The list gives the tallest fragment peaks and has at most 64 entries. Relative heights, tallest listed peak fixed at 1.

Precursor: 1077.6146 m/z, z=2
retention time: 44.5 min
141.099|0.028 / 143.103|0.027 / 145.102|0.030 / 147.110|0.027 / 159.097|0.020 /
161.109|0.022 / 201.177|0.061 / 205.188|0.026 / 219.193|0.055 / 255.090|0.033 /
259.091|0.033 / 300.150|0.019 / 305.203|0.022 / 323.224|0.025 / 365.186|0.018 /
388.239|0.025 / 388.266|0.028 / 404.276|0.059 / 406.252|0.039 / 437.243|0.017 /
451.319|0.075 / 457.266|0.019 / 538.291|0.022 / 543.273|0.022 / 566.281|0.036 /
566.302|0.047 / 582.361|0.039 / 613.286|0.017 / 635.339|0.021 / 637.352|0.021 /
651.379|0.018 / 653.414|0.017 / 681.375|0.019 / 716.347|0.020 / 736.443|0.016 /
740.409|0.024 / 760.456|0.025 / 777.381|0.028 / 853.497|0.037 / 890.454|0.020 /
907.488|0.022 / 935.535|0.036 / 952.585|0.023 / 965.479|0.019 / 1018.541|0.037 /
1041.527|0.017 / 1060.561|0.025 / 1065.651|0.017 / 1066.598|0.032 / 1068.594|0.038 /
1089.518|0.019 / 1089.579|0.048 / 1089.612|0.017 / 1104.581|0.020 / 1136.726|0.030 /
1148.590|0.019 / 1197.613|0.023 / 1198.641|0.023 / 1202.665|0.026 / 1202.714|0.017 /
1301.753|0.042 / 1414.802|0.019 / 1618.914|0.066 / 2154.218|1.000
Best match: [+304.2054]-TC[+57.0215]PNLQAIVLSAMK[+304.2054]
Chance of being right: 99%
Runners-up: n/a
Monoisotopic mass: 2153.2162 Da; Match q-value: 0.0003; Residues whose order the peaks leave open: T1-C2, P3-N4, S11-A12
Annotated peaks: {"parent": 2154.218, "y1": 451.319, "b7": 1089.579, "y2": 582.361, "parent-H2O²⁺": 1068.594, "y5": 853.497, "b6": 1018.541, "b2": 566.281, "b4": 777.381, "b8": 1202.665, "y6": 952.585, "a2": 538.291, "a3": 635.339, "b5": 890.454, "b10": 1414.802, "y7": 1065.651}

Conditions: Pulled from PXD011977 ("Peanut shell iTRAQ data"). The sample was prepared from Arachis hypogaea. The sample: run type: fraction series; material: shell; extract: high-pH reversed-phase peptide fraction; itraq channels: mixed treatment conditions. The proteins were cleaved with trypsin. Instrument | TripleTOF 5600.